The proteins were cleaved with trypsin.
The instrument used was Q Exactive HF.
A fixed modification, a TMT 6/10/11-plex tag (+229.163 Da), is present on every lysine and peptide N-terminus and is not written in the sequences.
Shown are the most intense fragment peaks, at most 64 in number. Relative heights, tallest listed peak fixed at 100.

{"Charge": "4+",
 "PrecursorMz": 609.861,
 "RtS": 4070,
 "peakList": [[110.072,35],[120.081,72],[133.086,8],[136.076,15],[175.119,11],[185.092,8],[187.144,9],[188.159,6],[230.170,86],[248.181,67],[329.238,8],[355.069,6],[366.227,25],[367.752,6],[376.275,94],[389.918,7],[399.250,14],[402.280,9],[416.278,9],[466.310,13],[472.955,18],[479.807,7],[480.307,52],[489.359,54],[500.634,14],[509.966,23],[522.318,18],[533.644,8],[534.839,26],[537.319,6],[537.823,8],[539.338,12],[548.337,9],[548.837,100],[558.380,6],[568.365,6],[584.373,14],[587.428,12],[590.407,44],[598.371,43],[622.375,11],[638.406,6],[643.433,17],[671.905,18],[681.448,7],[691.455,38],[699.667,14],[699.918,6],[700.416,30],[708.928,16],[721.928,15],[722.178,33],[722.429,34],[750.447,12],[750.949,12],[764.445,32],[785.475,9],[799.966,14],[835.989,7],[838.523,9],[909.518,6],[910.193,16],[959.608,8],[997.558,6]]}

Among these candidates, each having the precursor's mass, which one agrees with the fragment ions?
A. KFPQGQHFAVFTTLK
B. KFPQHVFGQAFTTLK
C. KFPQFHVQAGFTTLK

KFPQHVFGQAFTTLK, option B.

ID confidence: confident
Peak assignments:
110.072  Imm-H
120.081  Imm-F
230.170  cleaved tag
366.227  b5^3
367.752  b2^2
376.275  y1
399.250  b6^3
416.278  b3^2
480.307  b4^2
489.359  y2
509.966  b9^3
533.644  b10^3
548.837  b5^2
587.428  b1
590.407  y3
598.371  b6^2
671.905  b7^2
691.455  y4
700.416  b8^2
764.445  b9^2
799.966  b10^2
838.523  y5
959.608  b4